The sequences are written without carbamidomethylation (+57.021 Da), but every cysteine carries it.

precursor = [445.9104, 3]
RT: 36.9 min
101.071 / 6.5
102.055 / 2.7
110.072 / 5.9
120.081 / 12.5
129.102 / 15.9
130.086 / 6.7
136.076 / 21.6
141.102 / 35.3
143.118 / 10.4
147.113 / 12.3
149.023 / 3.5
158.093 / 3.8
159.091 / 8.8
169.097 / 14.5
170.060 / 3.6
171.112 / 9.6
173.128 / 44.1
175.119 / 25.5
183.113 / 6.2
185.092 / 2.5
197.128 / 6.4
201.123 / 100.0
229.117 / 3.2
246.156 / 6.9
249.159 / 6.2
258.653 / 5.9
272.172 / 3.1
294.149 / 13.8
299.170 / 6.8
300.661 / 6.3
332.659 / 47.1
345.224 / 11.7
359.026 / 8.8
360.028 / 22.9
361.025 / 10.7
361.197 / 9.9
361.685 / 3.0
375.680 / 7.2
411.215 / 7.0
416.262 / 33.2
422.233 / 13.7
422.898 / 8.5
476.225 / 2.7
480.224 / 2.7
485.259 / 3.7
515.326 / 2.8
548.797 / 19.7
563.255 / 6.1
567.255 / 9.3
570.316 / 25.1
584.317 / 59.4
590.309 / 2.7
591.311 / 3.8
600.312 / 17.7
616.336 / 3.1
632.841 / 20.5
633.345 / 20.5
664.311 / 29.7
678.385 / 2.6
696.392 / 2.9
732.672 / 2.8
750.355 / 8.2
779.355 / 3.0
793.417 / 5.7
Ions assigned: 120.081 is imm F | 136.076 is imm Y | 141.102 is a2 | 158.093 is y1-NH3 | 169.097 is b2 | 175.119 is y1 | 246.156 is y2 | 345.224 is y3 | 416.262 is y4 | 422.233 is y11^3 | 515.326 is y5 | 548.797 is y9^2 | 584.317 is y10^2 | 632.841 is y11^2 | 633.345 is y11^2 M+1 | 678.385 is y6 | 750.355 is internal PAFRDY | 793.417 is y7
Call: APAFRDYVAVAR
Probability correct: 0.99
Lower-ranked matches: none in contention
Modified residues: none
Matched intensity: 37%
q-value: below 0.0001
Taxon: Homo sapiens
Precursor neutral mass: 1334.709 Da
Order not shown by the fragments: F4-R5

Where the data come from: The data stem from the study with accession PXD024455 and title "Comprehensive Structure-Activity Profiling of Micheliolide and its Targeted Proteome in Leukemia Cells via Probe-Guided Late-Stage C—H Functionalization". Organism of origin: Homo sapiens. Proteolytic enzyme: trypsin. Data were collected with HCD fragmentation on Q Exactive Plus.